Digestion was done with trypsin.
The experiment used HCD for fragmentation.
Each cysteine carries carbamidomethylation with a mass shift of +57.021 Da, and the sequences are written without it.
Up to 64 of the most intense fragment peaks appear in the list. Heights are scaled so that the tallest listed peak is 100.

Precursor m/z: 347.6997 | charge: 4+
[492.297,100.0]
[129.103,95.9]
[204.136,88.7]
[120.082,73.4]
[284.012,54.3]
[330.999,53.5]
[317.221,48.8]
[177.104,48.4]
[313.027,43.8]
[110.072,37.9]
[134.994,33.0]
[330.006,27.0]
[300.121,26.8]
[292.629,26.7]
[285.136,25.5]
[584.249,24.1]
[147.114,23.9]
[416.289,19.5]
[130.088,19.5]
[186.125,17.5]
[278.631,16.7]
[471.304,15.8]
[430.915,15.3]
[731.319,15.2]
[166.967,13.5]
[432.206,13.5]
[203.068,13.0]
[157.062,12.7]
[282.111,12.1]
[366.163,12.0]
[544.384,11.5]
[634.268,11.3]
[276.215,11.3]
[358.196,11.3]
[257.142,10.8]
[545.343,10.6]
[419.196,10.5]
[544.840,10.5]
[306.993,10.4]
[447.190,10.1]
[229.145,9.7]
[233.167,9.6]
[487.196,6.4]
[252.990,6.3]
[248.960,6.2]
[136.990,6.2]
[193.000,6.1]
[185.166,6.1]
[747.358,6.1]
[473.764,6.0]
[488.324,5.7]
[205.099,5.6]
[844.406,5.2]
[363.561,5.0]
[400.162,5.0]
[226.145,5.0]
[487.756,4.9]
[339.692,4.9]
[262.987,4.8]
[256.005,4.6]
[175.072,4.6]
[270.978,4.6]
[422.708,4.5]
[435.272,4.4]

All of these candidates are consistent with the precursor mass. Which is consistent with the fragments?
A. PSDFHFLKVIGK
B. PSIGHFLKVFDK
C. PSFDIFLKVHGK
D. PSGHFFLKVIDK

It's A: PSDFHFLKVIGK. Count the b and y ions that match: 17 for A, 2 for B, 5 for C and 2 for D.

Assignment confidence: 99%
Assignments:
110.072	Imm-H
120.082	Imm-F
129.103	y1-H2O
130.088	y1-NH3
147.114	y1
186.125	y2-H2O
204.136	y2
282.111	b3-H2O
292.629	b5^2+
300.121	b3
317.221	y3
363.561	y9^3+
366.163	b6^2+
400.162	int(DFH)
416.289	y4
419.196	a4
422.708	b7^2+
430.915	y11^3+
432.206	int(FHF)
447.190	b4
471.304	y8^2+
487.196	int(SDFH)
488.324	int(FLKV)
544.384	y5
544.840	y9^2+
545.343	y9^2+ iso1
584.249	b5
731.319	b6
844.406	b7